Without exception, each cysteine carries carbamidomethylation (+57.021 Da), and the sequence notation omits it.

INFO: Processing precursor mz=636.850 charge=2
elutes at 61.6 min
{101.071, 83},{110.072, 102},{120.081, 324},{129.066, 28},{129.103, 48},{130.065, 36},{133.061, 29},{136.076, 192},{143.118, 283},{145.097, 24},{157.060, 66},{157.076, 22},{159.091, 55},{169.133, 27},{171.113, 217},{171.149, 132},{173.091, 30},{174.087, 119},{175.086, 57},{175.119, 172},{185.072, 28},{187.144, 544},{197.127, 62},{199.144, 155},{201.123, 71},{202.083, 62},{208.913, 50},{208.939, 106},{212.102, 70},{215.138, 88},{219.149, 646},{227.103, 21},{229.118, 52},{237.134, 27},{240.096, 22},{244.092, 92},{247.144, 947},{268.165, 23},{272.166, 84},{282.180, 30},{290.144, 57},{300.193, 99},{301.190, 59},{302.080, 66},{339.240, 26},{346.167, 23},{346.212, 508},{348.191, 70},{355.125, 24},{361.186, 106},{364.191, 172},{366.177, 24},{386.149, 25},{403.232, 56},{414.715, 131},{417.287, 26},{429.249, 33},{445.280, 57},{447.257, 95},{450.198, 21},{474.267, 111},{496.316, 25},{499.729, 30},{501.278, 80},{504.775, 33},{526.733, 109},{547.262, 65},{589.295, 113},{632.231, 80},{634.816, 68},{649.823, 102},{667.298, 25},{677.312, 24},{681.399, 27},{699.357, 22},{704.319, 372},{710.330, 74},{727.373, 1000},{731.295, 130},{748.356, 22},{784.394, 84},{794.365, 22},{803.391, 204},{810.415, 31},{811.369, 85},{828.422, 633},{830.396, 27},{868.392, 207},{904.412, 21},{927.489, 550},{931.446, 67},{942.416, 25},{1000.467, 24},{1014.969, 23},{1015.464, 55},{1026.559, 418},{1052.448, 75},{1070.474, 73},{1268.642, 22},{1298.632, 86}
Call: FVVVTPETQPR [99%]
Modified residues: none
Chemical formula: C58H93N15O17
Calculated mass: 1271.6874 Da
Intensity explained: 52%
Backbone bonds with an ion: 6 of 10
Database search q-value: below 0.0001
From protein: Dipeptidase (BSQ49_05420, A0A3Q8CXH2)
Protein positions: 41-51
Observed mass: 1271.685 Da
Order not fixed by the main ion series: F1-V2, P6-E7, T8-P10
Peak identities: {"y1": 175.119, "y4": 501.278, "y6": 727.373, "y6^2": 364.191, "y7": 828.422, "y7^2": 414.715, "y8": 927.489, "y9": 1026.559, "b2": 247.144, "b3": 346.212, "b4": 445.280, "y7-H2O": 810.415, "y9-H2O^2": 504.775, "a2": 219.149, "a4": 417.287, "VV-CO internal": 171.149, "VV internal": 199.144, "VT internal": 201.123, "PE internal": 227.103, "VVT-H2O internal": 282.180, "VVT internal": 300.193, "Q immonium": 101.071, "F immonium": 120.081}

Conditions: Experimental condition: organism: Liquorilactobacillus hordei; strain: TMW 1.1822; material: whole culture cells; treatment: none (single culture); time: 10 hour; medium: water kefir medium. Proteins were subjected to digestion with trypsin. Instrument: Q Exactive HF, HCD.